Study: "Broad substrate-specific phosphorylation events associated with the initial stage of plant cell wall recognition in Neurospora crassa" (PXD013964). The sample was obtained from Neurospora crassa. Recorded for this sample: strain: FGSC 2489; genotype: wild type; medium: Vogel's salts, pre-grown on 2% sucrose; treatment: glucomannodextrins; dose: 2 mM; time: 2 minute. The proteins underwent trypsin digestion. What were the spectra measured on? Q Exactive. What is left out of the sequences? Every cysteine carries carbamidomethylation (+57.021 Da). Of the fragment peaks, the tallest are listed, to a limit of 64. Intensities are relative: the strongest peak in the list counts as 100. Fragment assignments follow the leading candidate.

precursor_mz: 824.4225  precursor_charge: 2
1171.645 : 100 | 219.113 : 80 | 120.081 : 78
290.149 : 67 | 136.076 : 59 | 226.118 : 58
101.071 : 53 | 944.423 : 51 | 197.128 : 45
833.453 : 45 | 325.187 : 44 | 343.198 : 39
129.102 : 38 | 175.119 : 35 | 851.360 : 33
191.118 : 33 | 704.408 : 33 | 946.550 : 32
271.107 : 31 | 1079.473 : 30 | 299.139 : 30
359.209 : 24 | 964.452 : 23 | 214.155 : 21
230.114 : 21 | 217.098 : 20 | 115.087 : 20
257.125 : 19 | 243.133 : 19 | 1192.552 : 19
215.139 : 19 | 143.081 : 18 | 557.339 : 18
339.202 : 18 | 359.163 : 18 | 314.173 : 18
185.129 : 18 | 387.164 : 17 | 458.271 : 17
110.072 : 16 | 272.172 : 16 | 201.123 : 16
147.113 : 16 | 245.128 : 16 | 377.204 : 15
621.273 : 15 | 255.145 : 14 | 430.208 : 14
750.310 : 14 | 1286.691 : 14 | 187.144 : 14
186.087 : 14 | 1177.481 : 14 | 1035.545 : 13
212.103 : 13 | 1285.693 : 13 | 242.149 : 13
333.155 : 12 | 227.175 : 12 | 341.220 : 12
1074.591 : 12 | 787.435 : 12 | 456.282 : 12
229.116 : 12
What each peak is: 101.07 imm. Q, 129.10 y1-18, 147.11 y1, 187.14 a2, 197.13 b2-18, 215.14 b2, 325.19 b3-18, 343.20 b3, 377.20 y3, 456.28 b4, 621.27 y5, 750.31 y6, 851.36 y7, 964.45 y8, 1079.47 y9, 1192.55 y10
Best match: LTQLLDLTEDETEK (very strong)
Modifications: none | Chemical formula: C70H118N16O29 | Theoretical neutral mass: 1646.8251 Da | Error: +3.3 ppm | Explained intensity: 25% | Source protein: 26S proteasome non-ATPase regulatory subunit 12 (rpn-5, Q7SH78) | Protein positions: 399-412 | Organism: Neurospora crassa | Order not shown by the fragments: L1-T2, D10-E11, T12-E13